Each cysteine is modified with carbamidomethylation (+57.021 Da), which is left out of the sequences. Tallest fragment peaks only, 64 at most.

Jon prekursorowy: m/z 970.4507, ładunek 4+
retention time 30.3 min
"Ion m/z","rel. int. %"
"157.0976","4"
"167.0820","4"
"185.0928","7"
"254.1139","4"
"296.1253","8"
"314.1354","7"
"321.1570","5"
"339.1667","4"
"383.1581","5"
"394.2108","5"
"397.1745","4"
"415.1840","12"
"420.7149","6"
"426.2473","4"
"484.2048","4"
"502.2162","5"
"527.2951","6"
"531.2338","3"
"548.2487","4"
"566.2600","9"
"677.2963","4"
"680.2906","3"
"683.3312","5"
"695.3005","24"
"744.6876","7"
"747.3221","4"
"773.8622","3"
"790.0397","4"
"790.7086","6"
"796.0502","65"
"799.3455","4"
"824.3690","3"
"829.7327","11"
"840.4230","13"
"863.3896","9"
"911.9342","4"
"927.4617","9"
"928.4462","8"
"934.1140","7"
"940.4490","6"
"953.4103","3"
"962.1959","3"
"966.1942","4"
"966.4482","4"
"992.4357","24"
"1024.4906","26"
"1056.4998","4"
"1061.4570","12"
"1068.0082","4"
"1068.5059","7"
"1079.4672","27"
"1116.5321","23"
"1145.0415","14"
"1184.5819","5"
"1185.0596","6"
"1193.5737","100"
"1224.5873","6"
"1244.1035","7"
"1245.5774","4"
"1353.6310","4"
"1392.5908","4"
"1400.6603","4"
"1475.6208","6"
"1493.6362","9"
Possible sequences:
1) PAGPAGDEPAESPSETPGPSPAGPTRDEPAESPSETPGPR: secure, 99%
Chemical formula: C162H248N46O65
Precursor error: +5.7 ppm
Bond coverage: 21 of 39
From protein: Opioid growth factor receptor (OGFR, Q9NZT2)
Residues: 566-605
Taxon: Homo sapiens
Precursor neutral mass: 3877.774 Da
Marked peaks:
int SP-CO: 157.0976
int SP-H2O: 167.0820
int SP: 185.0928
int ESP-H2O: 296.1253
int ESP: 314.1354
int PGPS: 339.1667
b5: 394.2108
int PSET: 415.1840
y8++: 420.7149
y4: 426.2473
y5: 527.2951
b7-H2O: 548.2487
b7: 566.2600
b8-H2O: 677.2963
y20+++: 683.3312
b8: 695.3005
y22+++: 744.6876
y24+++: 796.0502
y25+++: 829.7327
y8: 840.4230
b10: 863.3896
y17++: 911.9342
y9: 927.4617
y28+++: 934.1140
y18++: 940.4490
parent-NH3++++: 966.1942
parent-NH3++++ isotope: 966.4482
b11: 992.4357
y20++: 1024.4906
y10: 1056.4998
b12-H2O: 1061.4570
y21++: 1068.0082
y21++ isotope: 1068.5059
b12: 1079.4672
y22++: 1116.5321
y23++: 1145.0415
y24-NH3++: 1185.0596
y24++: 1193.5737
y12: 1224.5873
y25++: 1244.1035
y13: 1353.6310
b15: 1392.5908
y28++: 1400.6603
b16-H2O: 1475.6208
b16: 1493.6362

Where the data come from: Material from Homo sapiens was analysed. The proteins were cleaved with trypsin. MS2 fragmentation method: HCD.